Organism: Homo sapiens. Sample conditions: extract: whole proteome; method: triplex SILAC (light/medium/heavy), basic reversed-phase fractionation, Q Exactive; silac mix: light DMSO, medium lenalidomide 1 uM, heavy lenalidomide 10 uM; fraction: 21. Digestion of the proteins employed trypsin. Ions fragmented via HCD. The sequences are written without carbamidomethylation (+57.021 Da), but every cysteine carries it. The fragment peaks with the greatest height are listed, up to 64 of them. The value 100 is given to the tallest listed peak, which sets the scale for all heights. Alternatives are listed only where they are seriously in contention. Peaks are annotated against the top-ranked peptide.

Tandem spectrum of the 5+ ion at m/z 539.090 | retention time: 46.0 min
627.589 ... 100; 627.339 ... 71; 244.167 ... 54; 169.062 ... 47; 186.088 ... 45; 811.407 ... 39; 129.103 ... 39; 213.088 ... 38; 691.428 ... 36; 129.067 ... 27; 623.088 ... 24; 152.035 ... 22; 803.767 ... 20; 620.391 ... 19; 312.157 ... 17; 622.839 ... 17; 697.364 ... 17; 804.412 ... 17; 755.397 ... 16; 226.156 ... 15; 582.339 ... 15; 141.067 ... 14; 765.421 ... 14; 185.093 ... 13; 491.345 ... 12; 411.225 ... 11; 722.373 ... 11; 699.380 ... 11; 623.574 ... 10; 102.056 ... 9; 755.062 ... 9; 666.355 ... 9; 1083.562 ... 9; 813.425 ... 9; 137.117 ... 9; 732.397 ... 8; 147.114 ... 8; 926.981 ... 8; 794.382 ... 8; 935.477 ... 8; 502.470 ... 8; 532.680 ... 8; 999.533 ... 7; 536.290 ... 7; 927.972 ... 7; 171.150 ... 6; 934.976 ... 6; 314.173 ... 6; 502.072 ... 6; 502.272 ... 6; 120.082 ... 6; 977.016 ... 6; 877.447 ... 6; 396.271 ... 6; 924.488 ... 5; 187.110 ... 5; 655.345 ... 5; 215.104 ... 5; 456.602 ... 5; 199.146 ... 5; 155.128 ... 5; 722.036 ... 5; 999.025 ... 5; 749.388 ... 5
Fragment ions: 147.114 -> y1 +K, 244.167 -> y2 +P, 934.976 -> y15++, 999.025 -> y16++ +K, 666.355 -> y16+++, 699.380 -> y17+++ +V, 732.397 -> y18+++ +V, 765.421 -> y19+++ +V, 803.767 -> y20+++ +D, 502.072 -> y21^5 +P, 186.088 -> b2 +GQ, 129.103 -> y1-H2O, 226.156 -> y2-H2O, 169.062 -> b2-NH3, 935.477 -> b9-NH3, 927.972 -> b16-NH3++, 312.157 -> PDV internal, 314.173 -> DVV internal, 411.225 -> PDVV internal, 102.056 -> imm. E, 120.082 -> imm. F, 502.272 -> y21^5 13C, 502.470 -> y21^5 13C2, 999.533 -> y16++ 13C
Candidate peptides: {"GQPDVVVKEDEEYKRVDFSKVPK": "90%"}
Modified residues: none; Cleavages seen: 9 of 22; Source protein: Acetyl-CoA acetyltransferase, mitochondrial (ACAT1, P24752); Position in protein: 244-266; Taxon: Homo sapiens; Observed mass: 2690.414 Da